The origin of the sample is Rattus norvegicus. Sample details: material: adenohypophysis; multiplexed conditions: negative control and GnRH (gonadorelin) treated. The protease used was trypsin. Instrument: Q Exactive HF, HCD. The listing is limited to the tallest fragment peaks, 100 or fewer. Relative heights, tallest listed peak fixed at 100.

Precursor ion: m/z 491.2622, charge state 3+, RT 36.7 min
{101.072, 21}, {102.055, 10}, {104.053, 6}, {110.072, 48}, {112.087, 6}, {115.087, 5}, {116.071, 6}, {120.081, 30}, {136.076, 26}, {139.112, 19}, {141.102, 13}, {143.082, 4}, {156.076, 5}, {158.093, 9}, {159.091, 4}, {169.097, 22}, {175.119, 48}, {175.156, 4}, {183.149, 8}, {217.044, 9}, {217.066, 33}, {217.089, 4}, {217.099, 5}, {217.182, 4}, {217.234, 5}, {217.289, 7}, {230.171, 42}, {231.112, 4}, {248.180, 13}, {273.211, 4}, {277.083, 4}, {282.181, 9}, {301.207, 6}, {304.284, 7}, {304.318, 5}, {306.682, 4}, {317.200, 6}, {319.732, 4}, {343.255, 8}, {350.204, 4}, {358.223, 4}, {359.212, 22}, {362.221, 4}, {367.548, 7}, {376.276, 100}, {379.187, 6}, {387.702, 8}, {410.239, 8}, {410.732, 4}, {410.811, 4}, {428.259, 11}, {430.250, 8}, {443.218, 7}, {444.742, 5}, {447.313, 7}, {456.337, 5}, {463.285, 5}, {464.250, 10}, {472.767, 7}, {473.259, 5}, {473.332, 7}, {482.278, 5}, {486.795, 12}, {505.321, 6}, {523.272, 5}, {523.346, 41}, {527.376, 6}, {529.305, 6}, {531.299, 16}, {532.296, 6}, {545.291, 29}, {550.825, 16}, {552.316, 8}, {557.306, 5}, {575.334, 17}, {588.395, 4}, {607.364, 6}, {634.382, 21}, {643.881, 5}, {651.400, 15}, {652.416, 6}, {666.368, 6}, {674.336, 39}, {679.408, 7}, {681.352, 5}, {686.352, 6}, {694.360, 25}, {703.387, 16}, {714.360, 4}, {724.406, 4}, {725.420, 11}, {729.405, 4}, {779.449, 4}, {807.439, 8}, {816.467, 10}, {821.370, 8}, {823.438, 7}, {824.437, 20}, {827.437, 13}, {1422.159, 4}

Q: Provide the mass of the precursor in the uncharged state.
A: Take the m/z, subtract 1.00728, multiply what remains by 3, and you get 1470.765 Da.

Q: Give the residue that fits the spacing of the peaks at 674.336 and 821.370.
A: Gap: 147.034 | Match: methionine (M) with oxidation | Residue mass: 147.035

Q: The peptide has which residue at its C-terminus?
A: Lysine, K.

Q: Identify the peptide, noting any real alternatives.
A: [TMT6plex]-EWEM[Oxidation]QFK[TMT6plex]
Estimated probability: 0.99
Alternative assignments: -

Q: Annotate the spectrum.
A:
m/z 376.276: y1
m/z 230.171: whole tag
m/z 523.346: y2
m/z 674.336: b3
m/z 120.081: immonium F
m/z 545.291: b2
m/z 359.212: b1
m/z 101.072: immonium Q
m/z 634.382: y3-NH3
m/z 651.400: y3
m/z 464.250: y5(2+)
m/z 102.055: immonium E
m/z 821.370: b4
m/z 104.053: immonium M
m/z 159.091: immonium W

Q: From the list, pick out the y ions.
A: y1, y2, y3 and y5.

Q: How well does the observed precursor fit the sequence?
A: The calculated value is m/z 491.2600, and the resulting error is +4.4 ppm.

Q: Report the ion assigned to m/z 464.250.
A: m/z 464.250: y5(2+), the last 5 residues (EMQFK), charge 2+.

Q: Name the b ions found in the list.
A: b1, b2, b3 and b4.